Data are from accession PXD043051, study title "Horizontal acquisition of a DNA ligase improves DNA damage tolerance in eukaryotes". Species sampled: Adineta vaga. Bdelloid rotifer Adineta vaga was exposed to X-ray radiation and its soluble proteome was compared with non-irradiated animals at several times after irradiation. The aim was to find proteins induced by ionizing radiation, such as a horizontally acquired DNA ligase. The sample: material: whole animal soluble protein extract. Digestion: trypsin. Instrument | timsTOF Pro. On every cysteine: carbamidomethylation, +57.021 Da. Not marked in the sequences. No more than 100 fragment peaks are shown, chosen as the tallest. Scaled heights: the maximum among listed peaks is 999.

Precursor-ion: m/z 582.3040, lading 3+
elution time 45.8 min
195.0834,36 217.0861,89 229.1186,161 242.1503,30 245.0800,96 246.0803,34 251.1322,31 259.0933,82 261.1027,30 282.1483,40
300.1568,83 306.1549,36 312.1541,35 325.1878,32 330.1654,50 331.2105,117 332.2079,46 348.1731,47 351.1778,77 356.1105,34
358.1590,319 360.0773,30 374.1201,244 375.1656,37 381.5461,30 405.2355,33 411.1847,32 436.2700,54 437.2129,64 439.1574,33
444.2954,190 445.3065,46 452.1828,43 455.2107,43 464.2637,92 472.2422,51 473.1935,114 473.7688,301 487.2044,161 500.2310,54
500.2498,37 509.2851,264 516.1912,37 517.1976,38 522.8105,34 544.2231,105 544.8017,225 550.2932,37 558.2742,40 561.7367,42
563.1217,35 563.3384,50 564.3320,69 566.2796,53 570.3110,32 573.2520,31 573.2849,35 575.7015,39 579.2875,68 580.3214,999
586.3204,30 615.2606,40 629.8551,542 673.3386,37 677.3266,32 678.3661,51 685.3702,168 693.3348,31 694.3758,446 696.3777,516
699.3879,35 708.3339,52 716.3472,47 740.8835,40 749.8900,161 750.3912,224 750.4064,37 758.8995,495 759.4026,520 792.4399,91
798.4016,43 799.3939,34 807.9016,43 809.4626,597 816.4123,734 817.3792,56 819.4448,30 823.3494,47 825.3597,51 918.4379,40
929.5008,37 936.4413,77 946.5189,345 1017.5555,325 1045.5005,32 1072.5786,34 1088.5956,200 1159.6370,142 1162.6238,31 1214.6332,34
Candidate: LDEEVAAAHLDHLGVR (confidence 99%)
PTMs: none
Calculated monoisotopic mass: 1743.8904 Da
Explained intensity: 78%
Bond coverage: 12 of 15
Precursor neutral mass: 1743.890 Da
Fragment matches: y11^2+ at 580.3214; y15^2+ at 816.4123; y7 at 809.4626; y12^2+ at 629.8551; y14^2+ M+1 at 759.4026; y6 at 696.3777; y14^2+ at 758.8995; y13^2+ at 694.3758; y8 at 946.5189; y9 at 1017.5555; b3 at 358.1590; y8^2+ at 473.7688; y9^2+ at 509.2851; int. DEE at 374.1201; y10^2+ at 544.8017; y14-NH3^2+ at 750.3912; y10 at 1088.5956; y4 at 444.2954; y13-H2O^2+ at 685.3702; y14-H2O^2+ at 749.8900; b2 at 229.1186; b4 at 487.2044; y11 at 1159.6370; y3 at 331.2105; y7-NH3 at 792.4399; int. EVA at 300.1568; int. EE at 259.0933; int. AAAH at 351.1778; b9 at 936.4413; y5-NH3 at 564.3320; int. AHLD at 437.2129; y6-H2O at 678.3661; a3 at 330.1654; y15-NH3^2+ at 807.9016; b9-H2O at 918.4379; y8-NH3 at 929.5008; int. DEE-H2O at 356.1105; b8 at 799.3939; y7^2+ at 405.2355; int. VAA at 242.1503